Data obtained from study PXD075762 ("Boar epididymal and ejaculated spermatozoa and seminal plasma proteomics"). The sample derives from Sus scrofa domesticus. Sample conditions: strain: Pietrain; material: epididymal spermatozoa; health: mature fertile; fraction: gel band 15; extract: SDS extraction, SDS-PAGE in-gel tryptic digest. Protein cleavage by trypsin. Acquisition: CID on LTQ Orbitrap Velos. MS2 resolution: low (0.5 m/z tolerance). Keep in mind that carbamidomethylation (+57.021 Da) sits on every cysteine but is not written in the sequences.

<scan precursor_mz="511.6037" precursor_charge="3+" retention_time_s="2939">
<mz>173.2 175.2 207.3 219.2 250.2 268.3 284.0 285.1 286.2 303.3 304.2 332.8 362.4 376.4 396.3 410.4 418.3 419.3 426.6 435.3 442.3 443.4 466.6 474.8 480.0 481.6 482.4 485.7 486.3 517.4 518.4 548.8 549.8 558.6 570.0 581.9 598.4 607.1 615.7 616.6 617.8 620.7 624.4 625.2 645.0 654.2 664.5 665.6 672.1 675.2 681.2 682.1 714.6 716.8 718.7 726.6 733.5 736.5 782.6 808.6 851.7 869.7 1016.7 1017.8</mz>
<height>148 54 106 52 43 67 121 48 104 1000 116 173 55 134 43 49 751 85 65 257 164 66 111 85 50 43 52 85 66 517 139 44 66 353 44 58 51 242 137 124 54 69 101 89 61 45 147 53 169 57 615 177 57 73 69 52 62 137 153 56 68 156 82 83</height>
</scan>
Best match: ATIRPWGSFVDQR [confident]
Modifications: none | Theoretical neutral mass: 1531.7896 Da | Precursor mass error: -0.2 ppm | Explained intensity: 65% | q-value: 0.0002 | From protein: Prenylated Rab acceptor protein 1 (RABAC1, Q52NJ0) | Order not shown by the fragments: A1-T2, P5-W6
Fragment assignments:
175.2,y1 +R
303.3,y2 +Q
418.3,y3 +D
517.4,y4 +V
664.5,y5 +F
332.8,y5++
376.4,y6++ +S
808.6,y7 +G
624.4,y10++ +RPW
681.2,y11++ +I
173.2,b2 +AT
286.2,b3 +I
442.3,b4 +R
782.6,b7 +PWG
869.7,b8 +S
435.3,b8++
1016.7,b9 +F
558.6,b10++ +V
268.3,b3-H2O
607.1,b11-H2O++
419.3,y3 M+1
443.4,b4 M+1
518.4,y4 M+1
665.6,y5 M+1